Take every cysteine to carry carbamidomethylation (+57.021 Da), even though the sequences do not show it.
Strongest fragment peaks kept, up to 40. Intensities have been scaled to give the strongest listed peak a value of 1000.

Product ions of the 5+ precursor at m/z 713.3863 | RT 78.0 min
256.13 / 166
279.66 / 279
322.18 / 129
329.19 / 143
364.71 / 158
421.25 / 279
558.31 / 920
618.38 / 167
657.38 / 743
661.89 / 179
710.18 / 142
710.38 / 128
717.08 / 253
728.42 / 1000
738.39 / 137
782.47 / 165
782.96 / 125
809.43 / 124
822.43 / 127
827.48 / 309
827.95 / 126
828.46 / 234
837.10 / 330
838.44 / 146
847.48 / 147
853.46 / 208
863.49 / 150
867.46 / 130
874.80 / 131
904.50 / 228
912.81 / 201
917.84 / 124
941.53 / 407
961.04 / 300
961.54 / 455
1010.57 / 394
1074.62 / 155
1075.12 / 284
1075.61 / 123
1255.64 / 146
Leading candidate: GPTGTGESKCPLMVKVLDAVRGSPAINVAVHVFR [highly likely, 90%]
PTMs: only the fixed ones | Formula: C156H260N46O45S2 | Calculated mass: 3561.8912 Da | Precursor error: +1.1 ppm | Explained intensity: 70% | Bond coverage: 14 of 33 | Protein: Transthyretin (TTR, P02766) | Taxon: Homo sapiens | Precursor neutral mass: 3561.895 Da | Residues the ladder does not order: G1-T3, G4-C10, P11-V14, D18-A25, F33-R34
Peak assignments: {"728.42": "y6+", "558.31": "y4+", "657.38": "y5+", "961.54": "y18++ isotope", "941.53": "y8+", "1010.57": "y19++", "837.10": "b25+++", "827.48": "y7+", "961.04": "y18++", "1075.12": "y20++ isotope", "279.66": "y4++", "421.25": "y3+", "904.50": "y17++", "912.81": "b27+++", "256.13": "b3+", "364.71": "y6++", "1074.62": "y20++", "863.49": "y24+++", "329.19": "y5++", "322.18": "y2+"}

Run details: The sample under study is from Homo sapiens. Sample details: material: urine; method: MStern blot, Q Exactive, 75 min gradient, DDA. Note that fragmentation was by HCD.